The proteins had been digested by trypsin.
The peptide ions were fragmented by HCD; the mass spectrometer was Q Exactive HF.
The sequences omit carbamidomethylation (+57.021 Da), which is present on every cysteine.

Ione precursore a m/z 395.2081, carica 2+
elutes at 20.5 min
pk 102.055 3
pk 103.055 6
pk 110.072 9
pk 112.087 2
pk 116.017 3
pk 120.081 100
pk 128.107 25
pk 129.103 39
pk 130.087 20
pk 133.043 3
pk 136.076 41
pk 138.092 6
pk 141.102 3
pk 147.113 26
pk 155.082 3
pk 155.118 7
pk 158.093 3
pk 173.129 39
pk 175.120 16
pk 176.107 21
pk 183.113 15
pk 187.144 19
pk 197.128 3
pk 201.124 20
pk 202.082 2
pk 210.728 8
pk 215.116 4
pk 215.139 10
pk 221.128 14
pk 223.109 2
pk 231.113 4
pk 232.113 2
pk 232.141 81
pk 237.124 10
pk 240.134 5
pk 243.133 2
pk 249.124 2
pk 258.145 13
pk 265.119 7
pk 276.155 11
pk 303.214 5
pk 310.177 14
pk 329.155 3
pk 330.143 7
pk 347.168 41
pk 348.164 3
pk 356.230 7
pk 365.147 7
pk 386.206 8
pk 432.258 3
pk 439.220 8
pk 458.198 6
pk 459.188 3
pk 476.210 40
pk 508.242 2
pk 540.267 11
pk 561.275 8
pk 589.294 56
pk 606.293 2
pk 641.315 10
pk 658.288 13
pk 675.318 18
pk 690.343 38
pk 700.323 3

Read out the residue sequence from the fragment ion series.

Precursor m/z 395.2081 at 2+ works out to 788.402 Da neutral mass.

y series, reading in from the C-terminus, initial value water plus a proton (19.018):
y1 175.120: +156.102 = R
y2 232.141: +57.021 = G
y3 347.168: +115.027 = D
y4 476.210: +129.042 = E
y5 589.294: +113.084 = L/I
y6 690.343: +101.049 = T
MH+ minus the last y ion: 99.07 = V

The spectrum matches VTLEDGR, whose calculated mass is 788.403 Da. Caveat: nothing in these steps tells L from I.

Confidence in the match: 0.99
Fragment ions:
m/z 102.055: E immonium
m/z 112.087: R-NH3 immonium
m/z 158.093: y1-NH3
m/z 173.129: a2
m/z 175.120: y1
m/z 183.113: b2-H2O
m/z 187.144: internal-TL-CO
m/z 197.128: internal-TL-H2O
m/z 201.124: b2
m/z 215.116: y2-NH3
m/z 215.139: internal-TL
m/z 232.141: y2
m/z 243.133: internal-LE
m/z 329.155: y3-H2O
m/z 330.143: y3-NH3
m/z 347.168: y3
m/z 386.206: precursor-H2O^2+
m/z 458.198: y4-H2O
m/z 459.188: y4-NH3
m/z 476.210: y4
m/z 540.267: b5-H2O
m/z 589.294: y5
m/z 690.343: y6